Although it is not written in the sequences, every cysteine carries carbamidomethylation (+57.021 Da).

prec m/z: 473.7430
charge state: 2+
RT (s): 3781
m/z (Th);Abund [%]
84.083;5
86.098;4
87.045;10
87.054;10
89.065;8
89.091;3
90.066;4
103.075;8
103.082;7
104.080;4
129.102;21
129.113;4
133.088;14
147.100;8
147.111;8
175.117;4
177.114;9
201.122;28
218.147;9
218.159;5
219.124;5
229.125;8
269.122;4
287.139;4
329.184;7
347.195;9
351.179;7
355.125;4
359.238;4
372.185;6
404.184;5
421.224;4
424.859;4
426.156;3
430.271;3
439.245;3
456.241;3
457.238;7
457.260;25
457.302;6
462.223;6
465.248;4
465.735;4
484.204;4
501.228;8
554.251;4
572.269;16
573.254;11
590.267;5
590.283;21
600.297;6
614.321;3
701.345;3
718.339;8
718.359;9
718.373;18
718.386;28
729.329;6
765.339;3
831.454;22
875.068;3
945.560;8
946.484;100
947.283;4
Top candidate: DIKQDEAK
Match confidence: confident, 99%
Competing matches: n/a
PTMs: none | Chemical formula: C39H67N11O16 | Calculated mass: 945.4767 Da | Precursor error: -5.6 ppm | Bond coverage: 7 of 7 | Protein's organism: Helicobacter pylori | Observed mass: 945.471 Da
Fragment assignments: 86.098 = immonium L/I, 129.102 = y1-H2O, 147.111 = y1, 201.122 = a2, 218.147 = y2, 329.184 = y3-H2O, 347.195 = y3, 351.179 = y6-NH3++, 372.185 = KQD internal, 462.223 = y4, 501.228 = KQDE internal, 572.269 = y5-H2O, 573.254 = y5-NH3, 590.283 = y5, 600.297 = b5, 701.345 = y6-NH3, 718.373 = y6, 729.329 = b6, 831.454 = y7, 946.484 = precursor

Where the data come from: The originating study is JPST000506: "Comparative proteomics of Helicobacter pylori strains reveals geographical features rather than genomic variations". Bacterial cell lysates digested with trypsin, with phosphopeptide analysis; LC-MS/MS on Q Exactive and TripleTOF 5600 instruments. Recorded for this sample: organism: Helicobacter pylori. Protease: trypsin.